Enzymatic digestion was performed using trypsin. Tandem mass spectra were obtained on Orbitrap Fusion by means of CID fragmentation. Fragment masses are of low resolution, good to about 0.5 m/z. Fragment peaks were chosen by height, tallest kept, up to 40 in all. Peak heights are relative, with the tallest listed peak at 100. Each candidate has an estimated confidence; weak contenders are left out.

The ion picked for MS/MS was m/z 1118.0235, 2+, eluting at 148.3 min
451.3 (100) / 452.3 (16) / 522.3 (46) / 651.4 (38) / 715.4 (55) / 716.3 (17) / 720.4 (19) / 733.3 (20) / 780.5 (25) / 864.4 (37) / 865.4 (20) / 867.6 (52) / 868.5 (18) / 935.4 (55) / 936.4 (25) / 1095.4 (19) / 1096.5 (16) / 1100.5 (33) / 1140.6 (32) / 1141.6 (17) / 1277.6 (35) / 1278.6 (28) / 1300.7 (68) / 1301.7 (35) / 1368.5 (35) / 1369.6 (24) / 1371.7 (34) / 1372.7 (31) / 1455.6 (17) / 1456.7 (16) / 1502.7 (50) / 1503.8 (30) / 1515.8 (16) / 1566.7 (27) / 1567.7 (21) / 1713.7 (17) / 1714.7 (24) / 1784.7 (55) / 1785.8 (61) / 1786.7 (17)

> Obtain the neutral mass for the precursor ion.
2234.032 Da, i.e. (m/z − 1.00728) × 2.

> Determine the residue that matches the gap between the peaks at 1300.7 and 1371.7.
With a residue mass of 71.0, alanine (A) matches the gap of 71.0.

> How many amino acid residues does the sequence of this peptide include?
Residues: 16.

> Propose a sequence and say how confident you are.
[Acetyl]-M[Oxidation]TLESIMAC[Carbamidomethyl]C[Carbamidomethyl]LSEEAK[TMTpro]
Match confidence: very strong

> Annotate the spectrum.
451.3 -> y1, 522.3 -> y2, 651.4 -> y3, 780.5 -> y4, 867.6 -> y5, 1140.6 -> y7, 1300.7 -> y8, 1371.7 -> y9, 1502.7 -> y10, 733.3 -> b6, 864.4 -> b7, 935.4 -> b8, 1095.4 -> b9, 1368.5 -> b11, 1455.6 -> b12, 1713.7 -> b14, 1784.7 -> b15, 715.4 -> b6-H2O, 1566.7 -> b13-H2O, 452.3 -> y1 13C, 716.3 -> b6-H2O 13C, 865.4 -> b7 13C, 868.5 -> y5 13C, 936.4 -> b8 13C, 1096.5 -> b9 13C, 1141.6 -> y7 13C, 1301.7 -> y8 13C, 1369.6 -> b11 13C, 1372.7 -> y9 13C, 1456.7 -> b12 13C, 1503.8 -> y10 13C, 1567.7 -> b13-H2O 13C, 1785.8 -> b15 13C

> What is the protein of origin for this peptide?
Guanine nucleotide-binding protein G(q) subunit alpha (GNAQ, P50148), residues 1 to 16.

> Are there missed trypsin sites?
The peptide contains none.

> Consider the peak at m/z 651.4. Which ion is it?
Ion: y3. m/z: 651.4. Corresponds to the last 3 residues (EAK), charge 1+.

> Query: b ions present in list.
b6, b7, b8, b9, b11, b12, b14 and b15.